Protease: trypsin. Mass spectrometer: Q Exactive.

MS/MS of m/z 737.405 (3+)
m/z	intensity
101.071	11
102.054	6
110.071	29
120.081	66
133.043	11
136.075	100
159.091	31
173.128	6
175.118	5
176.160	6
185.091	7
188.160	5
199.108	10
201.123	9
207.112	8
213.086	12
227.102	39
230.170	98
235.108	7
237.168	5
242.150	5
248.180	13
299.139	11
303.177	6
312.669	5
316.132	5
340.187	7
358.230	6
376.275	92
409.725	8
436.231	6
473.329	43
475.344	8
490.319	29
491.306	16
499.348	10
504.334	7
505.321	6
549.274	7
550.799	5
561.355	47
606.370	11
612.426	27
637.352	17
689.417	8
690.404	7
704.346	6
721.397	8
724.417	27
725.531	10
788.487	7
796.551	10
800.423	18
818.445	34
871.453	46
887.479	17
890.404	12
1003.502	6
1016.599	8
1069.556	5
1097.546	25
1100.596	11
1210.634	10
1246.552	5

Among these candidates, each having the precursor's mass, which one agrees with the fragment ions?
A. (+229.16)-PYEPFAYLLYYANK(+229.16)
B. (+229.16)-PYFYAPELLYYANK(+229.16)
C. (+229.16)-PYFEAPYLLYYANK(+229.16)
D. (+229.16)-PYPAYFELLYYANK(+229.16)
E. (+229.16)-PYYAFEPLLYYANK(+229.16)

(+229.16)-PYFYAPELLYYANK(+229.16), candidate B. Ion types: b and y; matched: 7 for A, 10 for B, 8 for C, 7 for D and 8 for E.

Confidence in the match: firm, 99%
Annotated peaks: {"Imm-Y": 136.075, "tag ion": 230.170, "y(1)": 376.275, "Imm-F": 120.081, "y(3)": 561.355, "b(5)": 871.453, "PE internal": 227.102, "y(2)": 490.319, "y(4)": 724.417, "b(7)": 1097.546, "b(4)": 800.423, "b(3)": 637.352, "y(5)": 887.479, "b(8)": 1210.634, "PE-28 internal": 199.108, "YA-28 internal": 207.112, "PEL internal": 340.187, "YA internal": 235.108, "Imm-E": 102.054, "a(7)": 1069.556}